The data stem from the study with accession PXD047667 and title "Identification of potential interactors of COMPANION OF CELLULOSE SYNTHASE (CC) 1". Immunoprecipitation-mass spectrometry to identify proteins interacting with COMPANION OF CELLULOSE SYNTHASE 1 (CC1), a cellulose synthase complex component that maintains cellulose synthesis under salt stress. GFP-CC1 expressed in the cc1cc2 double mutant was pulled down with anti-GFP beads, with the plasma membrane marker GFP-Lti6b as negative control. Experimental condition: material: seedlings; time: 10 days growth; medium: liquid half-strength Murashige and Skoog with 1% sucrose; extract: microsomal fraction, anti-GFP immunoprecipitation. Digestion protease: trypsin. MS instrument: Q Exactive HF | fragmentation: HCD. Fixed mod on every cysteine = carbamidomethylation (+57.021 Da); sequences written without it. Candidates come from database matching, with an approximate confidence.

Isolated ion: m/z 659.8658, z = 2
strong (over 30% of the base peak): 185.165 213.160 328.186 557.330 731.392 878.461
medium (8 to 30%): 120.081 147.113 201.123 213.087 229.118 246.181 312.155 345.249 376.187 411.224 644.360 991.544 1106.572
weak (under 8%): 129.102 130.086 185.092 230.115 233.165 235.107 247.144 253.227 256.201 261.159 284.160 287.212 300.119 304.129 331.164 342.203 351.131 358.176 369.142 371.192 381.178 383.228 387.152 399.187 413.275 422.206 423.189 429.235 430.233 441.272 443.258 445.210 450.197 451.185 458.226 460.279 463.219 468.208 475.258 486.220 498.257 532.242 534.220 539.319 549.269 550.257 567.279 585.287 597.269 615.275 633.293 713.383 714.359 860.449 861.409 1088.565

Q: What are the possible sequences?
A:
- VIDLFSSPDVVK (high)

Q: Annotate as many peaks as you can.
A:
120.081 imm. F
129.102 y1-H2O
130.086 y1-NH3
147.113 y1
185.092 int SP
185.165 a2
201.123 int ID-CO
213.087 int PD
213.160 b2
229.118 int ID
233.165 int LF-CO
235.107 int FS
246.181 y2
261.159 int LF
300.119 int SPD
312.155 int PDV
328.186 b3
342.203 int IDL
345.249 y3
376.187 int DLF
387.152 int SSPD
399.187 int SPDV
411.224 int PDVV
413.275 a4
441.272 b4
460.279 y4
463.219 int DLFS
539.319 y5-H2O
557.330 y5
644.360 y6
713.383 y7-H2O
714.359 y7-NH3
731.392 y7
860.449 y8-H2O
878.461 y8
991.544 y9
1088.565 y10-H2O
1106.572 y10